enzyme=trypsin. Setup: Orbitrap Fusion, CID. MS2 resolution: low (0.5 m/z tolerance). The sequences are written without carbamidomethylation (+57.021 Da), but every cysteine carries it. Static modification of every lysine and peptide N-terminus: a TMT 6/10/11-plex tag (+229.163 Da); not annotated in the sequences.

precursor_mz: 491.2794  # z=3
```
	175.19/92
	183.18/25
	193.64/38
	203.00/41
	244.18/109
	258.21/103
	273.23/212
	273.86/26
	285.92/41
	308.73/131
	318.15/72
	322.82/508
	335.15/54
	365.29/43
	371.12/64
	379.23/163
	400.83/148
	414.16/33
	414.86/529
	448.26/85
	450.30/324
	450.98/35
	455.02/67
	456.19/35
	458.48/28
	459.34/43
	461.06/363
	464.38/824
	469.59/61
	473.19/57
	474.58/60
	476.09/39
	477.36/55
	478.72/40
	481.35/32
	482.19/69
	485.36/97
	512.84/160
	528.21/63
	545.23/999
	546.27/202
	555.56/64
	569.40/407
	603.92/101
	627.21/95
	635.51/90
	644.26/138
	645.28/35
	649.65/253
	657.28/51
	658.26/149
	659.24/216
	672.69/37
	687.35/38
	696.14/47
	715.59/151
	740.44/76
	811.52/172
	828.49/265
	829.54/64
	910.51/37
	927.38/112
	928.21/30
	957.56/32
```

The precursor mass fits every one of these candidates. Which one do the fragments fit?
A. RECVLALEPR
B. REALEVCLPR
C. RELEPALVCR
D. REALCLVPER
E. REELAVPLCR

E; REELAVPLCR.

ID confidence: secure, 99%
Interpreted peaks: 175.19 y1, 193.64 b1++, 258.21 b2++, 273.23 y4++, 318.15 y2-NH3, 322.82 y5++ or b3++, 335.15 y2, 379.23 b4++, 414.86 y7++ or b5++, 448.26 y3, 464.38 b6++, 485.36 parent-H2O+++, 512.84 b7++, 528.21 y4-NH3, 545.23 y4, 546.27 y4 isotope, 569.40 b8++, 627.21 b3-NH3 or y5-NH3, 644.26 y5 or b3, 649.65 b9++, 740.44 b4-NH3, 828.49 y7 or b5, 927.38 b6, 928.21 b6 isotope, 957.56 y8